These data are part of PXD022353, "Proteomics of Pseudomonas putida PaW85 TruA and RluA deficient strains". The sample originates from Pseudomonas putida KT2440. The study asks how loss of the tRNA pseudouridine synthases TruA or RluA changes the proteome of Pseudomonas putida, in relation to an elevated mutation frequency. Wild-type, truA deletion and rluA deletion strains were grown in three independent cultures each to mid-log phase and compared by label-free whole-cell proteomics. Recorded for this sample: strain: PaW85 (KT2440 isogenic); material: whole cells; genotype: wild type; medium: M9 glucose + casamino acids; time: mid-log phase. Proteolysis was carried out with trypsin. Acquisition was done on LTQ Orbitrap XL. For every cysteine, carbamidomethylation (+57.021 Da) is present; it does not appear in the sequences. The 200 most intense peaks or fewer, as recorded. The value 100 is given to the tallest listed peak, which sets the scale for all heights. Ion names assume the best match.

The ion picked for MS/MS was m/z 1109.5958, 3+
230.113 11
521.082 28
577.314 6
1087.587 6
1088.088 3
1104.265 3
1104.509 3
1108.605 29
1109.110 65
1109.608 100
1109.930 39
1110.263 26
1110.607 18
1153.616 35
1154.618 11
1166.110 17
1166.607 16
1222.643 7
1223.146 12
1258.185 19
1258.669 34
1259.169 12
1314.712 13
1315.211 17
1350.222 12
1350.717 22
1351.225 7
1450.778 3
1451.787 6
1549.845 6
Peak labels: 1153.616: y11 | 1350.717: y26++ 13C | 1258.185: y24++ | 1315.211: y25++ 13C | 1166.110: y22++ | 1166.607: y22++ 13C | 1314.712: y25++ | 1350.222: y26++ | 1223.146: y23++ 13C | 1154.618: y11 13C | 230.113: b2 | 1351.225: y26++ 13C2 | 1222.643: y23++ | 577.314: y11++ | 1087.587: b21++ | 1088.088: b21++ 13C
Best hit: TQVDALAIAIGTSHGAYKFTKPPTGDVLAIDR
Est. probability: 0.60
Measured neutral mass: 3325.766 Da